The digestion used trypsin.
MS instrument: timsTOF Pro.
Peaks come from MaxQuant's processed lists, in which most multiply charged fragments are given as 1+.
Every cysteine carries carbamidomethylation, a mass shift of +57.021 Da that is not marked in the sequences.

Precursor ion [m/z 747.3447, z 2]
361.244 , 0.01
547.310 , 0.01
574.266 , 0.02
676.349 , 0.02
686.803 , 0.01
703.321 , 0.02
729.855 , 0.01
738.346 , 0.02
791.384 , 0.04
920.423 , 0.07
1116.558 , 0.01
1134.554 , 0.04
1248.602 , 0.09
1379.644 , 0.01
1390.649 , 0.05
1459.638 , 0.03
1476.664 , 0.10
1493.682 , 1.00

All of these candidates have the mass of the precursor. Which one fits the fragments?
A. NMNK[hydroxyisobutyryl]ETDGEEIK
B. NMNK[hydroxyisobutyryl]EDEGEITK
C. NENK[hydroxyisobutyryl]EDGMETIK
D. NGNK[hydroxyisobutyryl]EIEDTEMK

Answer: B (NMNK[hydroxyisobutyryl]EDEGEITK).

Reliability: fairly confident, 90%
Ion assignments:
1493.682,p
1248.602,y10
920.423,y8
791.384,y7
1134.554,y9
574.266,b4
738.346,p-H2O^2
676.349,y6
703.321,b5
1379.644,y11
1116.558,y9-H2O
547.310,y5
361.244,y3